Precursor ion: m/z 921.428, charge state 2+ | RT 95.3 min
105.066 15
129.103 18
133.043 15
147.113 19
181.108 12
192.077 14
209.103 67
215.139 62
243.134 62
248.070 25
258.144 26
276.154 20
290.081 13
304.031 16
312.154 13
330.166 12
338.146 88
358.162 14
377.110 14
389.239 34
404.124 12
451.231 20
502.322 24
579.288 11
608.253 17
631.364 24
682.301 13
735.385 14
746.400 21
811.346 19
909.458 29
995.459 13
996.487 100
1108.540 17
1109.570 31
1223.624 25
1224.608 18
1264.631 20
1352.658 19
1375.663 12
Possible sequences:
1. LESC[Carbamidomethyl]ENLSYDELLEK 0.99
PTMs: carbamidomethylation on C4
Calculated mass: 1840.8401 Da
Bond coverage: 12 of 14
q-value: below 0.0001
From protein: Protein translocase subunit SecA (secA, A0AAI8MM41)
Position in protein: 675-689
Taxon: Helicobacter cinaedi
Residues whose order the peaks leave open: L1-E2, Y9-D10
Explained peaks:
- 996.487: y8
- 243.134: b2
- 215.139: a2
- 389.239: y3
- 1109.570: y9
- 909.458: y7
- 258.144: y2-H2O
- 1223.624: y10
- 248.070: int(SC[Carbamidomethyl])
- 631.364: y5
- 502.322: y4
- 276.154: y2
- 1352.658: y11
- 147.113: y1
- 129.103: y1-H2O
- 133.043: imm(C(cam))
- 358.162: int(DEL)
- 377.110: int(ESC[Carbamidomethyl])
- 290.081: int(C[Carbamidomethyl]E)
- 312.154: b3-H2O
- 404.124: int(C[Carbamidomethyl]EN)
- 330.166: b3

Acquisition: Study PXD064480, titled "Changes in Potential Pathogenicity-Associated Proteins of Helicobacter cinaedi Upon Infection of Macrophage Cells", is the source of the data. Origin (species): Helicobacter cinaedi CCUG 18818 = ATCC BAA-847. Bacterial cells lysed in SDS/urea, reduced with DTT, alkylated with iodoacetamide, trypsin digested, StageTip desalted; nanoLC on 50 cm C18 column, Q Exactive HF-X DDA top-15 HCD; Mascot and X! Tandem search. The sample: strain: ATCC BAA-847. The peptides come from proteins digested with trypsin.